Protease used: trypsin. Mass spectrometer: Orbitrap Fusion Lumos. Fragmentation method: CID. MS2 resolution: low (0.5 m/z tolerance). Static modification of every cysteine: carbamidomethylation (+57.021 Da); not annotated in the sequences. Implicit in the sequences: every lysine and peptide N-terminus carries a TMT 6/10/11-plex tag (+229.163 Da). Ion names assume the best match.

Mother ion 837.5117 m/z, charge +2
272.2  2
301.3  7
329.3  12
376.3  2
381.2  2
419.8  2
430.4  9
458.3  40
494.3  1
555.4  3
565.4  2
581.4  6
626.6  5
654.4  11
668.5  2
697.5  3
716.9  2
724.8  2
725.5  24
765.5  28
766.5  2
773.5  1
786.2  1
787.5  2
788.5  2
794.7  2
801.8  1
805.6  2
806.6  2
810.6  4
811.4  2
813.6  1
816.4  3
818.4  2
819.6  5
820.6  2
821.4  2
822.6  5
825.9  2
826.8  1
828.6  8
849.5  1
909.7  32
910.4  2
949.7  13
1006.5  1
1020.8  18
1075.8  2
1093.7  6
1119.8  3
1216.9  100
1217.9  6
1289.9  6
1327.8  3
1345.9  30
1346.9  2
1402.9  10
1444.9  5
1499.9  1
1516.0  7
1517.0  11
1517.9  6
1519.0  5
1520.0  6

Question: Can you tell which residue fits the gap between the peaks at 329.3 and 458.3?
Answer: Spacing 129.0 -> glutamate (E), residue mass 129.0.

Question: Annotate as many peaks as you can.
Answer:
272.2  y2
301.3  a1
329.3  b1
430.4  a2
458.3  b2
555.4  b3
581.4  y5
626.6  a4
654.4  b4
668.5  y6
697.5  a5
725.5  b5
765.5  y7
766.5  y7 M+1
810.6  a6
819.6  y8-NH3
828.6  p-H2O(2+)
909.7  b7
949.7  y9
1020.8  y10
1093.7  b9
1119.8  y11
1216.9  y12
1217.9  y12 M+1
1289.9  b11
1327.8  y13-H2O
1345.9  y13
1346.9  y13 M+1
1402.9  b12

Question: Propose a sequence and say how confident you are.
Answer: VEPVALAPSPVIPR
Confidence: secure